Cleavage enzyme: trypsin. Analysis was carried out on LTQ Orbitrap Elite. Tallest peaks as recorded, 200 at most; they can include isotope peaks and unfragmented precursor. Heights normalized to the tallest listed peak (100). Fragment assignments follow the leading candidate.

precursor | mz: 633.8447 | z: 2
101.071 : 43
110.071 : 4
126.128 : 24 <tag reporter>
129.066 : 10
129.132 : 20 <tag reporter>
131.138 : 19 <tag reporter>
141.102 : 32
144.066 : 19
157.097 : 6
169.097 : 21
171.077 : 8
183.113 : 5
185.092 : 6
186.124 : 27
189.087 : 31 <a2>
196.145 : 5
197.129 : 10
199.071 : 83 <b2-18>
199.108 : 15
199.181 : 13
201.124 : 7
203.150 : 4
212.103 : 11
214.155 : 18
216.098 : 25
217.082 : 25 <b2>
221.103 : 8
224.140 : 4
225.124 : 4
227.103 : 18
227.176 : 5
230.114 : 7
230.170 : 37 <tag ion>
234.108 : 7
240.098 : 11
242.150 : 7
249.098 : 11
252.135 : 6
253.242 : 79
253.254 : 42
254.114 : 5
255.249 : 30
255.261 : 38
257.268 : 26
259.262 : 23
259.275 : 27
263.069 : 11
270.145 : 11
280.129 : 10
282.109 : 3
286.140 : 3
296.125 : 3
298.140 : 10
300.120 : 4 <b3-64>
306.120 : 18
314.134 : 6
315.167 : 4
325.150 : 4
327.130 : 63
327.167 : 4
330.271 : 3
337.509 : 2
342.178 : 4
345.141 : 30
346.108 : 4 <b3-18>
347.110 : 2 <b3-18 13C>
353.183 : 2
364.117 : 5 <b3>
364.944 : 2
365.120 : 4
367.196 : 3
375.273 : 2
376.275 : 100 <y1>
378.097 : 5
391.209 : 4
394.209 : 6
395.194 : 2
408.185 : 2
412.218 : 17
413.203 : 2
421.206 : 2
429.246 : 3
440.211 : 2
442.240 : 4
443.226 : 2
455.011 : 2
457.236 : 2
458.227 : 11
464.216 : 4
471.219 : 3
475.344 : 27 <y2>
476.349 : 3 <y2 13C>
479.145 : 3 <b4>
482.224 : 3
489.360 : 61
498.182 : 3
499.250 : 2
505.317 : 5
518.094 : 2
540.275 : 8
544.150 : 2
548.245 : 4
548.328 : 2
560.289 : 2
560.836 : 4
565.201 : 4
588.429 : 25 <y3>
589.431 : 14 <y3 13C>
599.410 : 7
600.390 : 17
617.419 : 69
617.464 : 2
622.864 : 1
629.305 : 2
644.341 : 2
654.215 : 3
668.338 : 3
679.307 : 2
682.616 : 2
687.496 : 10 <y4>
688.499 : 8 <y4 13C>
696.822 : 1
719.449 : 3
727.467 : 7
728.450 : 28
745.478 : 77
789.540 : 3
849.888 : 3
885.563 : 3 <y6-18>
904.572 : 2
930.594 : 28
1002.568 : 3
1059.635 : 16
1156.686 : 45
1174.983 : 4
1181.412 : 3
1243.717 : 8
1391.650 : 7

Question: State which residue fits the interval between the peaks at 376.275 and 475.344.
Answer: Gap: 99.069 | Match: valine (V) | Residue mass: 99.068

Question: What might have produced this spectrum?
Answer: TDM[Oxidation]DTVLVK[TMT6plex]
Match probability: 0.99

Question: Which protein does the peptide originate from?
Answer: T-complex protein 1 subunit zeta (MGAL_10B007667, A0A8B6F9J1), residues 200 to 208.

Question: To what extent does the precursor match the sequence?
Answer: By calculation the m/z is 633.8443, which means an error of +0.7 ppm.